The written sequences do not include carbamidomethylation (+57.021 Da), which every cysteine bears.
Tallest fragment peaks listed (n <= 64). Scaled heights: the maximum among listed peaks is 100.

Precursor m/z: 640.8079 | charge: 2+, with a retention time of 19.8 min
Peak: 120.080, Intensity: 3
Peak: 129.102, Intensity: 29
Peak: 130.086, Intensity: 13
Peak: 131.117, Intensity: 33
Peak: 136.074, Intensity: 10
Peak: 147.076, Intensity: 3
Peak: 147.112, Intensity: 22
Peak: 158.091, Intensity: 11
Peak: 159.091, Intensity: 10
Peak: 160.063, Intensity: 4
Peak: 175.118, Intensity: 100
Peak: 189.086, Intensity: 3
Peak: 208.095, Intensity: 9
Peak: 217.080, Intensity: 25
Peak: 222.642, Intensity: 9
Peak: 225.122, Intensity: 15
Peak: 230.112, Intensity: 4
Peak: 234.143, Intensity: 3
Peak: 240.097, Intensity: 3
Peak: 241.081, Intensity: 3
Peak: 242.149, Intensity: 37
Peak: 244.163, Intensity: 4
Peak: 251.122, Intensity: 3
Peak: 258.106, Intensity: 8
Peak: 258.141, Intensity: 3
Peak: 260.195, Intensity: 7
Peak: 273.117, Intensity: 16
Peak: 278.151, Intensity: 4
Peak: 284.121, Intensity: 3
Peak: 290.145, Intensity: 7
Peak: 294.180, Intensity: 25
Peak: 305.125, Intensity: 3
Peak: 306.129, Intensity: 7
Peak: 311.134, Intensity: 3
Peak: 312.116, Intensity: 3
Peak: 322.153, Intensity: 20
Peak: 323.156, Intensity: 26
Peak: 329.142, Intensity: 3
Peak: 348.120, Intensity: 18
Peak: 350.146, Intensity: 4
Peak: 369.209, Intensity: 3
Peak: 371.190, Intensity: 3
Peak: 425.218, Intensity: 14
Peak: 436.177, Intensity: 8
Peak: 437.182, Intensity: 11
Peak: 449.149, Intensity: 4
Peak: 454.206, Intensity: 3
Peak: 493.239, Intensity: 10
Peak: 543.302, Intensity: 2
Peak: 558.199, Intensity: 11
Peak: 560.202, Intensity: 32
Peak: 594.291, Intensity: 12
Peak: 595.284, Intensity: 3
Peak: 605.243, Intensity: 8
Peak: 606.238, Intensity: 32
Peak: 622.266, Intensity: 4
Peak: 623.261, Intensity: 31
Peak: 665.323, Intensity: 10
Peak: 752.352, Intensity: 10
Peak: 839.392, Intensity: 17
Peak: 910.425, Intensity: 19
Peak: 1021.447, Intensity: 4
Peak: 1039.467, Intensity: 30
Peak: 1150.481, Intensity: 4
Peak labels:
m/z 147.112: y1
m/z 278.151: y2
m/z 493.239: y4
m/z 594.291: y5
m/z 665.323: y6
m/z 752.352: y7
m/z 839.392: y8
m/z 910.425: y9
m/z 1039.467: y10
m/z 242.149: b2
m/z 371.190: b3
m/z 129.102: y1-H2O
m/z 130.086: y1-NH3
m/z 1021.447: y10-H2O
m/z 225.122: b2-NH3
m/z 311.134: int(QEA-H2O)
m/z 329.142: int(QEA)
Best match: LQEASSATSQMK (99%)
Mods: none
Molecular formula: C51H89N15O21S
Error: -5.1 ppm
Intensity explained: 30%
Bonds covered: 9 of 11
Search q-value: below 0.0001
Order not shown by the fragments: L1-Q2, S9-Q10

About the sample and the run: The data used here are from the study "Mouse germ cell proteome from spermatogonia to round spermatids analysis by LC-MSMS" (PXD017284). Organism(s): Mus musculus. Digestion of the proteins employed trypsin. MS instrument: Q Exactive HF | fragmentation: HCD.